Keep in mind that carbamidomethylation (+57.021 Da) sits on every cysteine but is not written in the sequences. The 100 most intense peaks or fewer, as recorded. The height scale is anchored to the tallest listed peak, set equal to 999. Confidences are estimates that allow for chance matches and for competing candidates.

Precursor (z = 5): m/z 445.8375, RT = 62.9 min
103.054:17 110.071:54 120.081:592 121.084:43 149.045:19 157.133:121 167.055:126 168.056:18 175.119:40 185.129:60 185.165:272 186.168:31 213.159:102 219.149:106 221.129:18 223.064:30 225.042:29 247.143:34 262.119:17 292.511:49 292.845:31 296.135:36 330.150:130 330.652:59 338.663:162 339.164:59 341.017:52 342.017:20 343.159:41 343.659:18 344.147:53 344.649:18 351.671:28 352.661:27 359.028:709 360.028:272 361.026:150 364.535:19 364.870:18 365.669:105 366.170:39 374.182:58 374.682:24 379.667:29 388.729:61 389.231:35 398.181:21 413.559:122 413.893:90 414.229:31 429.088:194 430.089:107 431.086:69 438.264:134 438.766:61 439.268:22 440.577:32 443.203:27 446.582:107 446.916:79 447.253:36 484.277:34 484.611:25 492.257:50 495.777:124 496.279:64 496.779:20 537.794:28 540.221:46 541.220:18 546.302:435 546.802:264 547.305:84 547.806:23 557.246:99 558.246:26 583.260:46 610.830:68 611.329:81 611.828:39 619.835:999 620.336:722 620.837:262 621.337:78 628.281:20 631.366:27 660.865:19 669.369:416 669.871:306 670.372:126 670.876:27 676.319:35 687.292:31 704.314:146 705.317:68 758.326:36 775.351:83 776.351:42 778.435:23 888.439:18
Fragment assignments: 175.12 [y(1)]; 492.26 [y(4)]; 388.73 [y(6)++]; 438.26 [y(7)++]; 292.51 [y(7)+++]; 495.78 [y(8)++]; 546.30 [y(9)++]; 364.54 [y(9)+++]; 619.84 [y(10)++]; 413.56 [y(10)+++]; 669.37 [y(11)++]; 484.28 [y(12)+++]; 296.14 [b(3)]; 443.20 [b(4)]; 557.25 [b(5)]; 704.31 [b(6)]; 352.66 [b(6)++]; 775.35 [b(7)]; 888.44 [b(8)]; 610.83 [y(10)-H2O++]; 540.22 [b(5)-NH3]; 687.29 [b(6)-NH3]; 344.15 [b(6)-NH3++]; 758.33 [b(7)-NH3]; 379.67 [b(7)-NH3++]; 676.32 [a(6)]; 157.13 [AI-CO internal]; 185.13 [AI internal]; 185.17 [IV-CO internal]; 213.16 [IV internal]; 219.15 [VF-CO internal]; 247.14 [VF internal]; 262.12 [FN internal]; 110.07 [imm H]; 120.08 [imm F]; 121.08 [imm F isotope]; 186.17 [IV-CO internal isotope]; 292.85 [y(7)+++ isotope]; 344.65 [b(6)-NH3++ isotope]; 364.87 [y(9)+++ isotope]; 389.23 [y(6)++ isotope]; 413.89 [y(10)+++ isotope]; 414.23 [y(10)+++ 2nd isotope]; 438.77 [y(7)++ isotope]; 439.27 [y(7)++ 2nd isotope]; 484.61 [y(12)+++ isotope]; 496.28 [y(8)++ isotope]; 496.78 [y(8)++ 2nd isotope]; 541.22 [b(5)-NH3 isotope]; 546.80 [y(9)++ isotope]; 547.31 [y(9)++ 2nd isotope]; 547.81 [y(9)++ 3rd isotope]; 558.25 [b(5) isotope]; 611.33 [y(10)-H2O++ isotope]; 611.83 [y(10)-H2O++ 2nd isotope]; 620.34 [y(10)++ isotope]; 620.84 [y(10)++ 2nd isotope]; 621.34 [y(10)++ 3rd isotope]; 669.87 [y(11)++ isotope]; 670.37 [y(11)++ 2nd isotope]; 670.88 [y(11)++ 3rd isotope]; 705.32 [b(6) isotope]; 776.35 [b(7) isotope]
Call: GTHFNFAIVFTDVKRPGYR (high)
PTMs: none | Elemental formula: C104H153N29O26 | Error: -1.4 ppm | Intensity explained: 71% | Bonds covered: 13 of 18 | Protein: Histone deacetylase complex subunit SAP18 (SAP18, O00422) | Residues: 84-102 | Protein's organism: Homo sapiens | Residues whose order the peaks leave open: G1-H3, K14-R15, P16-Y18

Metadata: The sample was obtained from Homo sapiens. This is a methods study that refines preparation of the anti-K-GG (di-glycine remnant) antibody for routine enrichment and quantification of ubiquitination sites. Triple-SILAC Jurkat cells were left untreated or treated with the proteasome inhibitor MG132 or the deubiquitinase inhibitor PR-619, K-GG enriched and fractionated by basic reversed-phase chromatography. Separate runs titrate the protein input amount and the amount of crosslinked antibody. Conditions of this sample: extract: K-GG peptide immunoprecipitation; dose: 15 mg protein input. The protease here was trypsin. Spectra were acquired by HCD fragmentation.